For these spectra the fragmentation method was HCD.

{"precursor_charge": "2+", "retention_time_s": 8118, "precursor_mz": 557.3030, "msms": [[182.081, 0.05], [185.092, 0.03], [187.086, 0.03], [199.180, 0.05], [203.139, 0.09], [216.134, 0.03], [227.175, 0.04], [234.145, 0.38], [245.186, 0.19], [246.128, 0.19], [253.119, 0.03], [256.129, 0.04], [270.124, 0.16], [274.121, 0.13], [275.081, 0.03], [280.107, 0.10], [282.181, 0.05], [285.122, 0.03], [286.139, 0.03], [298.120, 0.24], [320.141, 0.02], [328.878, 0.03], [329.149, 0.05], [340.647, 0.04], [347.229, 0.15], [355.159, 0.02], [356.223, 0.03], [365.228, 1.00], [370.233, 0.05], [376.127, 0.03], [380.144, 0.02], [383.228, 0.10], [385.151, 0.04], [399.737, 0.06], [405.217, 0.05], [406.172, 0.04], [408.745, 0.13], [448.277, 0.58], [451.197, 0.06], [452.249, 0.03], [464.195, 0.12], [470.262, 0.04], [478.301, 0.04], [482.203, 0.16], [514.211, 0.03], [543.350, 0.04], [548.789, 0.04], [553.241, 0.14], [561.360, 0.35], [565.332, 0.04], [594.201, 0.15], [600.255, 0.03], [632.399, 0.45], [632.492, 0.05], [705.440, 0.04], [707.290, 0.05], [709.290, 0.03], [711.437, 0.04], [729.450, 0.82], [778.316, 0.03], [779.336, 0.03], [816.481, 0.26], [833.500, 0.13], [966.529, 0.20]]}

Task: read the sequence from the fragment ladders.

The precursor has m/z 557.3030 and charge 2+, which gives a neutral mass of 1112.591 Da.

y ions, from the C-terminus, starting at water plus a proton (19.018):
y2 234.145: +215.127 = a gap consistent with K + S
y3 347.229: +113.084 = L/I
y4 448.277: +101.048 = T
y5 561.360: +113.083 = L/I
y6 632.399: +71.039 = A
y7 729.450: +97.051 = P
y8 816.481: +87.031 = S
Beyond the last y ion, up to the whole peptide (MH+): 297.12 = a gap (residues unknown)

b-ion ladder, read starting at the N-terminus, from a single proton (1.007):
b ion 298.120: +297.113 = a gap (residues unknown)
b ion 385.151: +87.031 = S
b ion 482.203: +97.052 = P
b ion 553.241: +71.038 = A

From these steps alone: [gap 297.113]SPALTL[gap 215.127]. I and L are not distinguished.

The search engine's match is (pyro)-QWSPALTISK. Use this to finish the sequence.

297.113 Da is (pyro)-QW, whose residues add up to 297.111.
215.127 Da is SK, whose residues add up to 215.127.
The whole peptide comes to 1112.587 Da, against 1112.591 measured.

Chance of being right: 0.99
Interpreted peaks: y2 +SK = 234.145 | y3 +I = 347.229 | y4 +T = 448.277 | y5 +L = 561.360 | y6 +A = 632.399 | y7 +P = 729.450 | y7 2+ = 365.228 | y8 +S = 816.481 | y8 2+ = 408.745 | b2 +(pyro)-QW = 298.120 | b3 +S = 385.151 | b4 +P = 482.203 | b5 +A = 553.241 | y2-H2O = 216.134 | y5-H2O = 543.350 | y7-H2O = 711.437 | y7-H2O 2+ = 356.223 | y8-H2O 2+ = 399.737 | b2-H2O = 280.107 | b4-H2O = 464.195 | a2 = 270.124 | prec-NH3 2+ = 548.789 | internal-SP = 185.092 | internal-SPA = 256.129 | internal-WS = 274.121 | internal-PAL = 282.181 | internal-PALT = 383.228